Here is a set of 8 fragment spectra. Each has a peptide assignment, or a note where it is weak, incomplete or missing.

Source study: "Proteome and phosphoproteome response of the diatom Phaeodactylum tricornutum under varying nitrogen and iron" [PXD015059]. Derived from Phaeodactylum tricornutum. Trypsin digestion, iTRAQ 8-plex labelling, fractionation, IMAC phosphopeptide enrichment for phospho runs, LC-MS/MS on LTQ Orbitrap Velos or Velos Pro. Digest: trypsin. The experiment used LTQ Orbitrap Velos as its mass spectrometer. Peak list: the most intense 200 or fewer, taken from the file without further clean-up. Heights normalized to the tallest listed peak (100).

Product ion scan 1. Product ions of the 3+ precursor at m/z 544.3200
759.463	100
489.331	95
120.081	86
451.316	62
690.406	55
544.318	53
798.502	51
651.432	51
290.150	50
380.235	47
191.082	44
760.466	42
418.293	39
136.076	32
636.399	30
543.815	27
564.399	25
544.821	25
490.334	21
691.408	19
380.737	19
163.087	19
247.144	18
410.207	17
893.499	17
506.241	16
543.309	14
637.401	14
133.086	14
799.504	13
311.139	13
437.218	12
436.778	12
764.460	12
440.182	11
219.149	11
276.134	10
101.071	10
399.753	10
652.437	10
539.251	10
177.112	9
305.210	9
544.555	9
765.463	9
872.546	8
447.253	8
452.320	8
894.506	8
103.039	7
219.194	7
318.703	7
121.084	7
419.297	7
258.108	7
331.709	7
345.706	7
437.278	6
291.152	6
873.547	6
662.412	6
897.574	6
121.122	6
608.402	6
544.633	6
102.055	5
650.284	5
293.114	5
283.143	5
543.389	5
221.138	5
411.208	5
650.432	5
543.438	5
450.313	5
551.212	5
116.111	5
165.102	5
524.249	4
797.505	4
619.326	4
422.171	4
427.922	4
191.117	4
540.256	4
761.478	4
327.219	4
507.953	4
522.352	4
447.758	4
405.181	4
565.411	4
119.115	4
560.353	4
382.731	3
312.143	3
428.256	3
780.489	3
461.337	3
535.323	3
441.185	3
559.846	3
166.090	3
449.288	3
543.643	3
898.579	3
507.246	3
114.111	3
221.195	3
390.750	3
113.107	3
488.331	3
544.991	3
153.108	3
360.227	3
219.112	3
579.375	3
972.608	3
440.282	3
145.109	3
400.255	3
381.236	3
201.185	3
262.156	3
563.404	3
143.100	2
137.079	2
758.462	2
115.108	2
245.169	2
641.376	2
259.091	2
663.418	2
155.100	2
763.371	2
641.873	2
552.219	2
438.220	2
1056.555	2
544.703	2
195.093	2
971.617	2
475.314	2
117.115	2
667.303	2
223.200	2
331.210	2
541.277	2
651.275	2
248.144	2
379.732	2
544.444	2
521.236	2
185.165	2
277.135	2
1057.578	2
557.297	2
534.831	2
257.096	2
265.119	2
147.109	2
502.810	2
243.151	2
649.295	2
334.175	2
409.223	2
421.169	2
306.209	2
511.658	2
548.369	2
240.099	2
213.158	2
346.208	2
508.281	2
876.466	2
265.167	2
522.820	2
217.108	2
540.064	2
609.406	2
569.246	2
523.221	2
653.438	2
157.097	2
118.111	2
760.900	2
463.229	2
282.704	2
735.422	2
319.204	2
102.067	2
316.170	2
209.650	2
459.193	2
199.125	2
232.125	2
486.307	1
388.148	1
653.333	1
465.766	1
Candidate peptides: none found

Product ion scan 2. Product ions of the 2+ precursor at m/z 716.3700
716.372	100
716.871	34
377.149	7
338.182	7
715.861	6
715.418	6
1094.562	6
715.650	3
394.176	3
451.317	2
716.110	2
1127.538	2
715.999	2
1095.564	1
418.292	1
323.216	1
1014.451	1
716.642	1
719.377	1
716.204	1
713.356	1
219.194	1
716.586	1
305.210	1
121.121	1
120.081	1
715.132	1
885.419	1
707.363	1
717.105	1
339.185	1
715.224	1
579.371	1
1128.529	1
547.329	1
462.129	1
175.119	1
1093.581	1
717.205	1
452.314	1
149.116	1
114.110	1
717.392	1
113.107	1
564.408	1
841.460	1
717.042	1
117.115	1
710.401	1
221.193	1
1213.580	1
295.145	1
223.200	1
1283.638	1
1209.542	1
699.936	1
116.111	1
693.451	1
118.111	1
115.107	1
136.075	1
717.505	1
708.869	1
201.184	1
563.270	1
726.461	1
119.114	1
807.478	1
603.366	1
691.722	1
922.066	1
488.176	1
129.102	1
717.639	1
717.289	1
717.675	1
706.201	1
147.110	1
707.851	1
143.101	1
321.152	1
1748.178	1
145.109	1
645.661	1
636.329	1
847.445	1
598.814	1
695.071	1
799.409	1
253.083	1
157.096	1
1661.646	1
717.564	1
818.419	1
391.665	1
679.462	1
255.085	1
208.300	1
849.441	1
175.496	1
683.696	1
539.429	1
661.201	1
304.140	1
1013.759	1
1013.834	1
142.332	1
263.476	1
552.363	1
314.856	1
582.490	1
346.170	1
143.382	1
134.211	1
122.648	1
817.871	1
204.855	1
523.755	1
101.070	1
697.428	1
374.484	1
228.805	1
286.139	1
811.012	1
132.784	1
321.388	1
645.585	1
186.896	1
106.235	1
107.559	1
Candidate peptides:
1. (+304.21)-IEGDFLDYR - 35%
Peak assignments:
113.107 reporter ion
114.110 reporter ion
115.107 reporter ion
116.111 reporter ion
117.115 reporter ion
118.111 reporter ion
119.114 reporter ion
121.121 reporter ion
136.075 Imm-Y
175.119 y1
305.210 whole tag
321.152 y2-NH3
338.182 y2
339.185 y2 isotope
418.292 b1
547.329 b2
707.363 parent-H2O++
707.851 parent-NH3++
713.356 y5
716.372 parent++
716.871 parent++ isotope
719.377 b4
885.419 y7
1014.451 y8
1094.562 b7
1095.564 b7 isotope

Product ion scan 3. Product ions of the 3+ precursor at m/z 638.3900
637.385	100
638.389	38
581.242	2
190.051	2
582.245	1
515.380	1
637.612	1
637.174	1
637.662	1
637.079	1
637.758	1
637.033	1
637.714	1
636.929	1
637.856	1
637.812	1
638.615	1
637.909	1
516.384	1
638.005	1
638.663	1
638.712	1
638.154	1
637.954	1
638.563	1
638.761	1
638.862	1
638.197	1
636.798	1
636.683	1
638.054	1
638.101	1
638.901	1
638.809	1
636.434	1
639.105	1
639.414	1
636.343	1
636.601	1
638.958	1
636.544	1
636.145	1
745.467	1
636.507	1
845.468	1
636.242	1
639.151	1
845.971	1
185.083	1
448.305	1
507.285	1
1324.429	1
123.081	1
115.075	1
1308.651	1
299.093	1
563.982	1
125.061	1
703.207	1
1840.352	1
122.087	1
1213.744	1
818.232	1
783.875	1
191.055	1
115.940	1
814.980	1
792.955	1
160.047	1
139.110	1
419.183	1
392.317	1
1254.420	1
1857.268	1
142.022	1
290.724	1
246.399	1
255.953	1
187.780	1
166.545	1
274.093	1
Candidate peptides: unidentified

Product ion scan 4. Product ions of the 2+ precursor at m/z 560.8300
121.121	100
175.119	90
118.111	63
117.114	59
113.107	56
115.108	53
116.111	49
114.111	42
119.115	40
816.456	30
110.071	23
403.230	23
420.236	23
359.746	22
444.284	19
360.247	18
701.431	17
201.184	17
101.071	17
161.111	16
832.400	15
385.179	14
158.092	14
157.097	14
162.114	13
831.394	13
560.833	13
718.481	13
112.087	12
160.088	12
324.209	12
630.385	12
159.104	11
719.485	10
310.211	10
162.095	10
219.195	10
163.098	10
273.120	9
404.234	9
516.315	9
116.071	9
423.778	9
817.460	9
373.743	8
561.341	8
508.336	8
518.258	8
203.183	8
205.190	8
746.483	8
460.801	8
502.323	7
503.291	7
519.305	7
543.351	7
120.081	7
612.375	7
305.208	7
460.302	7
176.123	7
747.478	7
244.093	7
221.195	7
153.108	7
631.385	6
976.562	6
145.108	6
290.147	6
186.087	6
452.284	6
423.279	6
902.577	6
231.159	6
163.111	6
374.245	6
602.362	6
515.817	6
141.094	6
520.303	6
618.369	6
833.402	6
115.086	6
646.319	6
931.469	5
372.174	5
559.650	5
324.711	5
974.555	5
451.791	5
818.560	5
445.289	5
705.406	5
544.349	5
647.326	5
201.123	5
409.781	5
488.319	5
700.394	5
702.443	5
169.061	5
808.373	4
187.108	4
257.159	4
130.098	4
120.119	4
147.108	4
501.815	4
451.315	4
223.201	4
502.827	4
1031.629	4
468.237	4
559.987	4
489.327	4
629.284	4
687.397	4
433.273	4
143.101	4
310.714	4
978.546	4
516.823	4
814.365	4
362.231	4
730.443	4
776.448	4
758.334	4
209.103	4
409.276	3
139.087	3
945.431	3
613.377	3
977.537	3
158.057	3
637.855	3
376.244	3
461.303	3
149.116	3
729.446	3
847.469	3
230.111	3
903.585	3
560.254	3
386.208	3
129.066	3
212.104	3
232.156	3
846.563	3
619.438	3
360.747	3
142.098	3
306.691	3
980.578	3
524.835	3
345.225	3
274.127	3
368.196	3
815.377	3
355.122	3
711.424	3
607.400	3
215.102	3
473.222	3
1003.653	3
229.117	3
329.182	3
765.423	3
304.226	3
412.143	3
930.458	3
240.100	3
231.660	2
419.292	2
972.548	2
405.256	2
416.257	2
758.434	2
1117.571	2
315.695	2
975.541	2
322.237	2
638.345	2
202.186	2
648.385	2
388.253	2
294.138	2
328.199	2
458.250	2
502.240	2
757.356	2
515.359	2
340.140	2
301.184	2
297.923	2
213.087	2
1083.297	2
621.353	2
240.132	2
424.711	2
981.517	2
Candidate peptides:
1. (+304.21)-DVVSAAVR - 85%
Intensity explained: 42%
Bonds covered: 7 of 7
From protein: Urease accessory protein UreD (PTTT1_LOCUS42006, A0A8J9T3F5)
Peak assignments:
112.087 Imm-R-NH3
113.107 reporter ion
114.111 reporter ion
115.108 reporter ion
116.111 reporter ion
117.114 reporter ion
118.111 reporter ion
119.115 reporter ion
120.119 reporter ion
121.121 reporter ion
158.092 y1-NH3
175.119 y1
176.123 y1 isotope
212.104 internal-SAA-H2O
230.111 internal-SAA
257.159 y2-NH3
328.199 y3-NH3
329.182 internal-VSAA
345.225 y3
416.257 y4
420.236 b1
503.291 y5
519.305 b2
560.833 parent++
602.362 y6
618.369 b3
687.397 b4-H2O
701.431 y7
705.406 b4
758.434 b5-H2O
776.448 b5
847.469 b6

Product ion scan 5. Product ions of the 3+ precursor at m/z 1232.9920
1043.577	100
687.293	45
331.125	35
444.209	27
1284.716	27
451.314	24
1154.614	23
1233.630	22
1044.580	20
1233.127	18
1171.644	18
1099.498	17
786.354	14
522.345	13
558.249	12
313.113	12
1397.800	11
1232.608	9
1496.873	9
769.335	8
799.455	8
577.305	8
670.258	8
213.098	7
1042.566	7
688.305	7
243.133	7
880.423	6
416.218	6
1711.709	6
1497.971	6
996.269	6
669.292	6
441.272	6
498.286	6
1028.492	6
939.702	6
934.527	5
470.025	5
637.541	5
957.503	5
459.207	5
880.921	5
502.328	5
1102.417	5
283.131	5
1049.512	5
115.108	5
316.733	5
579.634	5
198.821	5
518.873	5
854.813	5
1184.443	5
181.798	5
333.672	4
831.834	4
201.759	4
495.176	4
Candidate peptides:
1. (+42.01)-SSNLNEVQNATVGM(+15.99)TVGVIEVVILQPFNYAK(+304.21) - 90%
Intensity explained: 66%
Bonds covered: 14 of 30
From protein: Uncharacterized protein (PHATRDRAFT_47843, B7G539)
Peak assignments:
115.108 reporter ion
243.133 internal-IE
313.113 b3-H2O
331.125 b3
441.272 internal-VIEV
444.209 b4
451.314 y1
522.345 y2
558.249 b5
669.292 b6-H2O
670.258 b6-NH3
687.293 b6
769.335 b7-NH3
786.354 b7
799.455 y4
1043.577 y6
1044.580 y6 isotope
1099.498 b10
1154.614 y7-NH3
1171.644 y7
1284.716 y8
1397.800 y9
1496.873 y10

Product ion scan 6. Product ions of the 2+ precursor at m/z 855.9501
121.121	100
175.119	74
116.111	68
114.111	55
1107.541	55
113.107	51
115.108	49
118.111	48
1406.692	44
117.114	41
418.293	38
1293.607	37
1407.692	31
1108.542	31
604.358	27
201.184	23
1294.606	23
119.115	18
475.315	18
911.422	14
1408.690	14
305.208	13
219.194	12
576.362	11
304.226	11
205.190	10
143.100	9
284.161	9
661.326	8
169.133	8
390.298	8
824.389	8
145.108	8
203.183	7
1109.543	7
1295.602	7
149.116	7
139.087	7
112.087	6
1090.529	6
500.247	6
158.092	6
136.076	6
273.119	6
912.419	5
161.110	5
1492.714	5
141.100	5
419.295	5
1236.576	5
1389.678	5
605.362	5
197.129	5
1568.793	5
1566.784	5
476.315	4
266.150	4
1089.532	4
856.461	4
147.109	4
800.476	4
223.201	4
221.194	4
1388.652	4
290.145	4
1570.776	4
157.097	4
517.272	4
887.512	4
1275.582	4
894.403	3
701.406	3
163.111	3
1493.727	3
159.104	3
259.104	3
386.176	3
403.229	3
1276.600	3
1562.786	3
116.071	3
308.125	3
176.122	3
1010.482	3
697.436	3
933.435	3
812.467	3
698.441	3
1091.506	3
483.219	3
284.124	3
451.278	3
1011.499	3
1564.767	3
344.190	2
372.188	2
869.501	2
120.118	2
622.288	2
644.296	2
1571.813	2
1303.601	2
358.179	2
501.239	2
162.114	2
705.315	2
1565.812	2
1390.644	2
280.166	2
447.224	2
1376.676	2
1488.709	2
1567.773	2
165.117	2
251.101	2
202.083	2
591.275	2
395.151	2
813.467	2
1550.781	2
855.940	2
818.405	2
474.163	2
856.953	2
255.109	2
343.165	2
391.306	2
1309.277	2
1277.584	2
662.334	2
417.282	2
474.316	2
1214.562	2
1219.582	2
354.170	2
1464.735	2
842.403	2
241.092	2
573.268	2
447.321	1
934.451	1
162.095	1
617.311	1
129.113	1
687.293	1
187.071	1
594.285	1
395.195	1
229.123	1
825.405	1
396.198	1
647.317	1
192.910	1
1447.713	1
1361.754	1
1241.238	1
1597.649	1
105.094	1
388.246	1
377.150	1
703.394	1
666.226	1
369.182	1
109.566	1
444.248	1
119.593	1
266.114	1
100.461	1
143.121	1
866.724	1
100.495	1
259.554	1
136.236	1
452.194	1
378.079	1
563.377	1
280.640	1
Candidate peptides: unknown

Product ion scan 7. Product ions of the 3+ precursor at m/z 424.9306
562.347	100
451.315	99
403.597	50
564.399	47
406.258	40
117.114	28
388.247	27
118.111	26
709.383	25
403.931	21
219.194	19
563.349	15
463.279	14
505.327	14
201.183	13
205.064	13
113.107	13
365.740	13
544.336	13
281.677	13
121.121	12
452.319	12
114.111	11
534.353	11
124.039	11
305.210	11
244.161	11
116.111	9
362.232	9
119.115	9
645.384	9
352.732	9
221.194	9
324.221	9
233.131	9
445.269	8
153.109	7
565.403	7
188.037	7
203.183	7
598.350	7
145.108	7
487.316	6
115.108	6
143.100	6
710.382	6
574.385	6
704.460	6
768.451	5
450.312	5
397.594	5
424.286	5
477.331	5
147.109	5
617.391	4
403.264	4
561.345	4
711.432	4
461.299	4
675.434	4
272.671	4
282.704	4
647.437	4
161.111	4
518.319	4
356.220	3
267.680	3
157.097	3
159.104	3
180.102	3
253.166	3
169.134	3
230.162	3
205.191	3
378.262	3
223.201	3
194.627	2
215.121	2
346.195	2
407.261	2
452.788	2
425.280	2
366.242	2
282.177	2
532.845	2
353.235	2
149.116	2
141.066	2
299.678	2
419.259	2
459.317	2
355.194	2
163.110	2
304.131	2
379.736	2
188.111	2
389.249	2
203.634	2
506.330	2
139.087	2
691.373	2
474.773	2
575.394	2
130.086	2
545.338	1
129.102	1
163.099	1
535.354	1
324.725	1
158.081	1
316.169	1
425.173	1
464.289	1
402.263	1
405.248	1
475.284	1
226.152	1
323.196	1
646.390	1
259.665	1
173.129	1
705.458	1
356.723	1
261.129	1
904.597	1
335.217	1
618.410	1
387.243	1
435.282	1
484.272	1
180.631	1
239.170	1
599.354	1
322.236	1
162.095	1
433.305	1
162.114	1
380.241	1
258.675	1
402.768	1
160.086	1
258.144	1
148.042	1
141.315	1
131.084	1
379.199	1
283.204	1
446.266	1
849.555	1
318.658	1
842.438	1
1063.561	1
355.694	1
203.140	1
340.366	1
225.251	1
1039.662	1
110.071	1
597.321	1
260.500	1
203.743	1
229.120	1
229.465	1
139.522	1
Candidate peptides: none found

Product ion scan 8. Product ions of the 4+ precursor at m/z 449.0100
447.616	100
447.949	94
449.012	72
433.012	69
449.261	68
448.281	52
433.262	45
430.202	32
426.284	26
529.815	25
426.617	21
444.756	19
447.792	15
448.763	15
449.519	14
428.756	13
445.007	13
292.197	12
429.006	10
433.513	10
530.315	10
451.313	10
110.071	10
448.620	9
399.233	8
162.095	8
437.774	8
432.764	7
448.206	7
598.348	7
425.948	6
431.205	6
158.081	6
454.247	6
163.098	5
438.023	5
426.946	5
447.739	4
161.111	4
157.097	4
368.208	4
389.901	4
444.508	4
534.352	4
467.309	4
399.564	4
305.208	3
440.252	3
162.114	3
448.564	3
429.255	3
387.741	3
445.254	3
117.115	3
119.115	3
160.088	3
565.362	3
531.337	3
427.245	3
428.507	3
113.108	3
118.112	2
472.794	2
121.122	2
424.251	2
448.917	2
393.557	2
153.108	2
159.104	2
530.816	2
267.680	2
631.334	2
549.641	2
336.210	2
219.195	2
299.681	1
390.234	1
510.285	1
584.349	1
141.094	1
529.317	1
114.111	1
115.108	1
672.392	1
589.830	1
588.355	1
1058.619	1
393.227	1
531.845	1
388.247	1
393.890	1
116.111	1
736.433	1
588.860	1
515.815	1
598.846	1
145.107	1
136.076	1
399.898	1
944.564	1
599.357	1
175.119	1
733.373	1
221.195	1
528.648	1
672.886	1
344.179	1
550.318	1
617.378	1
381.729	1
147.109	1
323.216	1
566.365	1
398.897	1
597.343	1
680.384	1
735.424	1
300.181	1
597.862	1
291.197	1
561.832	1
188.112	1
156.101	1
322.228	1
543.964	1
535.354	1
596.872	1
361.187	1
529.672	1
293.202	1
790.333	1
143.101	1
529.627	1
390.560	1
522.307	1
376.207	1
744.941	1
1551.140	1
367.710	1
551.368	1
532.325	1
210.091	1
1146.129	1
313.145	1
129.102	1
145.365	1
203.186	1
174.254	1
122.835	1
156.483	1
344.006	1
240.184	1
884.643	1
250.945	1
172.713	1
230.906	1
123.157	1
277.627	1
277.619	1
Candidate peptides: no peptide assigned